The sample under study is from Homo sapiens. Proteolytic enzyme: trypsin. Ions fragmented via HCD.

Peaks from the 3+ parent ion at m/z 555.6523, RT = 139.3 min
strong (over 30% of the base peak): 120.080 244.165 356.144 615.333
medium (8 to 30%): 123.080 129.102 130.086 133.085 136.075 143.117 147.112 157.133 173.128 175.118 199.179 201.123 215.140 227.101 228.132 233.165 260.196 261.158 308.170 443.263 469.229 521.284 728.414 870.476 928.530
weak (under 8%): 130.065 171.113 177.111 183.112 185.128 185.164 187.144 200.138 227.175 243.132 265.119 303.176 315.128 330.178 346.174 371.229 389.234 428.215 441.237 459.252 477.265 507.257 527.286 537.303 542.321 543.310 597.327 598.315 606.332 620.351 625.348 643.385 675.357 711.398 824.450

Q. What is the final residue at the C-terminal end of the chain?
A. Lysine, written K.

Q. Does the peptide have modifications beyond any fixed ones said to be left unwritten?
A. No, none.

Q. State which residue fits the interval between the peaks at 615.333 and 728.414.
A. The gap amounts to 113.081; the matching residue is leucine or isoleucine (L/I) at residue mass 113.084.

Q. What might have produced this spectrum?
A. FLVTYISLLPEEIK
How sure: 99%

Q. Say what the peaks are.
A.
120.08	immonium F
129.10	y1-H2O
130.09	y1-NH3
136.08	immonium Y
147.11	y1
173.13	int(VT-CO)
183.11	int(VT-H2O)
199.18	int(LL-CO)
201.12	int(VT)
215.14	int(EI-CO)
227.10	int(PE)
227.18	int(LL)
233.17	a2
243.13	int(EI)
260.20	y2
261.16	b2
265.12	int(TY)
308.17	y5(2+)
356.14	int(PEE)
371.23	y3-H2O
389.23	y3
443.26	b4-H2O
469.23	int(LPEE)
477.27	int(LVTY)
615.33	y5
728.41	y6
824.45	b7
928.53	y8